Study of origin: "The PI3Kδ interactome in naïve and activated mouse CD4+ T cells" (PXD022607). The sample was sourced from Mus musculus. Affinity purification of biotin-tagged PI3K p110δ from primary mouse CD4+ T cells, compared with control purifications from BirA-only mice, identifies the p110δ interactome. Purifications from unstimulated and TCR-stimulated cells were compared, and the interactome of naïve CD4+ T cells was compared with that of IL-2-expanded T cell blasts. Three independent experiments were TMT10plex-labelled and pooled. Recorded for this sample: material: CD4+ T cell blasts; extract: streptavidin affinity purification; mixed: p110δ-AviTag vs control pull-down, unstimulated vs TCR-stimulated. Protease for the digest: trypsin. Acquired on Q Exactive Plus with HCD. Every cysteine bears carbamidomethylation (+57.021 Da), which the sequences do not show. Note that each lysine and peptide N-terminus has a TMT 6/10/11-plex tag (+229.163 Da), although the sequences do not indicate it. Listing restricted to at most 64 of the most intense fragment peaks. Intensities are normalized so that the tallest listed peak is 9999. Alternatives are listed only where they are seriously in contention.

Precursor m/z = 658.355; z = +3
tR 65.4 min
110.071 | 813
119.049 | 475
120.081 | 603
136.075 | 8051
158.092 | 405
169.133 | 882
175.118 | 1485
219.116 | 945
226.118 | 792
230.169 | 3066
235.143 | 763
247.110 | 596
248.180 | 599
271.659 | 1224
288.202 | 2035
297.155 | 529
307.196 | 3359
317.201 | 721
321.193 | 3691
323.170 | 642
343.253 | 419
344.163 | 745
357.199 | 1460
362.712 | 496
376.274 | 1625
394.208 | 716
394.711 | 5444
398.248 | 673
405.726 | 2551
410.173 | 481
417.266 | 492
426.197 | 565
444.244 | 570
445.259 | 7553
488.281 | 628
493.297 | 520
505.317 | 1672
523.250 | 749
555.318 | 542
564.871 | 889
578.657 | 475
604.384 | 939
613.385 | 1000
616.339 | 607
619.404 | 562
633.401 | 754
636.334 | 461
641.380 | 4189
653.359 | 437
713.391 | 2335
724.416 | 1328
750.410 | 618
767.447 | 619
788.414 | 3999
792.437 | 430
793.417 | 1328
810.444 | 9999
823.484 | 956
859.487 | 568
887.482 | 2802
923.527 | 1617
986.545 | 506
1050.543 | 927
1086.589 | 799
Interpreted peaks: 136.075 [Y immonium]; 158.092 [y1-17]; 175.118 [y1]; 219.116 [VM(ox)-28 internal]; 226.118 [QP internal]; 230.169 [tag ion]; 247.110 [VM(ox) internal]; 288.202 [y2]; 297.155 [PQA internal]; 317.201 [b1]; 323.170 [PPQ internal]; 344.163 [PVM(ox) internal]; 357.199 [y6^2]; 394.208 [PPQA internal]; 405.726 [y7^2]; 410.173 [M(ox)VY internal]; 417.266 [a2]; 426.197 [PQAE internal]; 445.259 [b2]; 488.281 [y4]; 523.250 [PPQAE internal]; 613.385 [a4]; 616.339 [y5]; 636.334 [PPQAEL internal]; 641.380 [b4]; 713.391 [y6]; 724.416 [b5-64]; 788.414 [b5]; 792.437 [y7-18]; 793.417 [y7-17]; 810.444 [y7]; 823.484 [b6-64]; 859.487 [a6]; 887.482 [b6]; 923.527 [y8]; 986.545 [b7-64]; 1050.543 [b7]; 1086.589 [y9]
Candidates, best first: {"SQPVM(ox)VYIPPQAELR": "near certain"}
Modified residues: oxidation on M5; Molecular formula: C86[13C]4H146N21[15N]O25S; Share of listed intensity explained: 70%; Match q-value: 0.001; Species: Mus musculus; Termini: one end was not made by the enzyme; Stretches of unproven order: P3-V4, A12-E13